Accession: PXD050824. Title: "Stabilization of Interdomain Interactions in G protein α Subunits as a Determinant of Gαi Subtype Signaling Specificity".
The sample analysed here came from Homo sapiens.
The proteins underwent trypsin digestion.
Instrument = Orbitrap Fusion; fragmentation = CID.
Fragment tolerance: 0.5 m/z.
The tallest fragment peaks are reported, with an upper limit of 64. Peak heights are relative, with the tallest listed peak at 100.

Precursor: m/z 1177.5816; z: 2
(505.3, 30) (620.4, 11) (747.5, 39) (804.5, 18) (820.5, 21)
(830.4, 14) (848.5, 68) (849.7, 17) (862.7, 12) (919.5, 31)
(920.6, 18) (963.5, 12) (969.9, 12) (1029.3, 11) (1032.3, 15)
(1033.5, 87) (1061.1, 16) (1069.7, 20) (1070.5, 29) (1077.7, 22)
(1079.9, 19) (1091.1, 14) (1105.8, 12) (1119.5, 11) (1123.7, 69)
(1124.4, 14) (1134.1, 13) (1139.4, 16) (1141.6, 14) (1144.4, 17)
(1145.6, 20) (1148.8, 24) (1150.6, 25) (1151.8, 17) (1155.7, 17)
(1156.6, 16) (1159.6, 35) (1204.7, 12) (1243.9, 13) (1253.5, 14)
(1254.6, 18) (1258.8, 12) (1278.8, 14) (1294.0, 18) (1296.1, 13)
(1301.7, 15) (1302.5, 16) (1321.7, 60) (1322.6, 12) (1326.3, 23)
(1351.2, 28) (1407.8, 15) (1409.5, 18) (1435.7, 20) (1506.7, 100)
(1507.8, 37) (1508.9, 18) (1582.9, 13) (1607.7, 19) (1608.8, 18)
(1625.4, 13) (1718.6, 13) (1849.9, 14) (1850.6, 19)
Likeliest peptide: [TMT6plex]-ELFQTPC[Carbamidomethyl]TDNPTTDEK[TMT6plex]
Match probability: 99%
Modifications: a TMT 6/10/11-plex tag on the N-terminus, carbamidomethylation on C7 and a TMT 6/10/11-plex tag on K16
Theoretical neutral mass: 2353.1513 Da
Backbone bonds with an ion: 6 of 15
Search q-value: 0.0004
Protein match: Proliferation marker protein Ki-67 (MKI67, P46013)
Neutral mass: 2353.149 Da
Stretches of unproven order: E1-Q4, P6-D9, P11-T13, E15-K16
Marked peaks:
y2 505.3
y3 620.4
y6 919.5
y7 1033.5
y11 1506.7
y12 1607.7
y12^2+ 804.5
b4 747.5
b5 848.5
b9 1321.7
b10 1435.7
b14 1849.9
b5-H2O 830.4
a5 820.5
a7 1077.7
b5 M+1 849.7
y6 M+1 920.6
b9 M+1 1322.6
y11 M+1 1507.8
y12 M+1 1608.8